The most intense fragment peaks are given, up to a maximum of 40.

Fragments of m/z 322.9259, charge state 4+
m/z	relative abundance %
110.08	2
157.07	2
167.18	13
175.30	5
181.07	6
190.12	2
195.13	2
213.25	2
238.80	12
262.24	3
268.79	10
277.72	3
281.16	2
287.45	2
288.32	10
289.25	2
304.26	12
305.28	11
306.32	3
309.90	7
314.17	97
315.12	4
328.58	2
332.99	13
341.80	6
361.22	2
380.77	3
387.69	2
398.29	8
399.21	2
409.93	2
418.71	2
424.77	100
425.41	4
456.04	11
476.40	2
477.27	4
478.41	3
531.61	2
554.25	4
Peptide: QIHDLQEHLR, probability 0.99
Formula: C55H89N19O17 | Calculated monoisotopic mass: 1287.6684 Da | Bonds covered: 7 of 9 | Order not fixed by the main ion series: Q1-H3
Annotated peaks: 175.30 (y1), 213.25 (y3++), 288.32 (y2), 304.26 (b5++ or y7+++), 332.99 (y5-H2O++), 341.80 (y5++), 398.29 (y6++), 425.41 (y3), 456.04 (y7++), 477.27 (b4-NH3), 554.25 (y4)

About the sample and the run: The specimen is from Oryza sativa. Experimental condition: material: undifferentiated cultured cells; extract: tryptic digest; fraction: IEF fraction 4. Digestion of the proteins employed trypsin. Acquired on LTQ Orbitrap. The fragment scans are low resolution (about ±0.5 m/z).